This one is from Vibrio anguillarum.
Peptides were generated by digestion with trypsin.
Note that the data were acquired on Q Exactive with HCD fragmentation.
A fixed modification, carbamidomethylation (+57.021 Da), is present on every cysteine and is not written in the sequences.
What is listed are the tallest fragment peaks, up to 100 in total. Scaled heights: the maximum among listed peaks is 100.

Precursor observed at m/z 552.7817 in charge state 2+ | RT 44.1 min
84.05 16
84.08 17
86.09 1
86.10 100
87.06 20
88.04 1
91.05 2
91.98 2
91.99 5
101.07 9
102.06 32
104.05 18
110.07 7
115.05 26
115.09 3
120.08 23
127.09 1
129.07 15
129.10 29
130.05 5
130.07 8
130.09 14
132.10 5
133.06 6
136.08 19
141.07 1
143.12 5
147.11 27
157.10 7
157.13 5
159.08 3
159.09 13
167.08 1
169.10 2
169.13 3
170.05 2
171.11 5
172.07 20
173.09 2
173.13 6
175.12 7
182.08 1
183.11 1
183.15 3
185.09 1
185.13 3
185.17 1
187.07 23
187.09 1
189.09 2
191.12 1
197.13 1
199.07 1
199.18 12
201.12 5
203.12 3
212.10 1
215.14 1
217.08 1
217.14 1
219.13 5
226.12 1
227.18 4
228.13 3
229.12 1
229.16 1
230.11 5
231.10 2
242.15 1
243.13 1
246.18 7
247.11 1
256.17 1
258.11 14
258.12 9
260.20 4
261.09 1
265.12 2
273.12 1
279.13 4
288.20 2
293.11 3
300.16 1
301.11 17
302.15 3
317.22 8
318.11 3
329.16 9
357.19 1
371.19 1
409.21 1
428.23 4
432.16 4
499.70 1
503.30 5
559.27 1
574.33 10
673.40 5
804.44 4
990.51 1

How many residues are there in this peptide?
Length: 10 residues.

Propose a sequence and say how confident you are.
[Carbamyl]-AGEMVAWAVK
How sure: fairly high, 90%

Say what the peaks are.
84.05: immonium E-H2O, 84.08: immonium K-NH3, 87.06: a(1), 102.06: immonium E, 104.05: immonium M, 115.05: b(1), 129.10: y(1)-H2O, 130.09: y(1)-NH3, 147.11: y(1), 159.09: immonium W, 172.07: b(2), 229.16: y(2)-NH3, 246.18: y(2), 273.12: a(3), 301.11: b(3), 302.15: int. MVA, 317.22: y(3), 318.11: int. GEM, 329.16: int. AWA, 357.19: int. VAW, 428.23: int. VAWA, 432.16: b(4), 503.30: y(4), 574.33: y(5), 673.40: y(6), 804.44: y(7), 990.51: y(9)

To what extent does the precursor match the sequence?
The error is +5.0 ppm, given a calculated m/z of 552.7790.